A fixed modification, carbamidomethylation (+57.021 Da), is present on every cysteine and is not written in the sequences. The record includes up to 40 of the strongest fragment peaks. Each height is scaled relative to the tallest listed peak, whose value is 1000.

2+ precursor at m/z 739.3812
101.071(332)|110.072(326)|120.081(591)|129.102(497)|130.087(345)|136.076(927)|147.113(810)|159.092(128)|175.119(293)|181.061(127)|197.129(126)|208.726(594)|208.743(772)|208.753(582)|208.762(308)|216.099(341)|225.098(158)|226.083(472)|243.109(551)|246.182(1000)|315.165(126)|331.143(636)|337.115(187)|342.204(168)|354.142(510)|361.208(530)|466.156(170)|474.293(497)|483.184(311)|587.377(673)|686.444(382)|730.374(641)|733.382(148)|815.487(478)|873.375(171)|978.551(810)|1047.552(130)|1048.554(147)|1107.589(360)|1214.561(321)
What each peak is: {"y1 +K": 147.113, "y2 +V": 246.182, "y3 +D": 361.208, "y4 +L": 474.293, "y5 +L": 587.377, "y6 +V": 686.444, "y7 +Q[Deamidated]": 815.487, "y8 +Y": 978.551, "y9 +E": 1107.589, "b2 +QN": 243.109, "y1-H2O": 129.102, "y1-NH3": 130.087, "b2-H2O": 225.098, "b2-NH3": 226.083, "b3-NH3": 354.142, "b4-NH3": 483.184, "b7-H2O": 873.375, "b10-H2O": 1214.561, "a1": 101.071, "prec-H2O^2": 730.374, "int. Q[Deamidated]VL": 342.204, "imm(Y)": 136.076}
Call: QNQEYQ[Deamidated]VLLDVK [0.99]
Chemical formula: C65H104N16O23
Matched intensity: 66%
Measured neutral mass: 1476.748 Da
Order taken from the database: Q1-N2

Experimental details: The biological source of the sample is Homo sapiens. The sample: material: stimulated saliva; extract: LysC and trypsin digest; method: nano-LC C18 reversed phase, Q Exactive HF, top12 DDA HCD. Enzyme used for proteolysis: trypsin. Precursors were fragmented using HCD.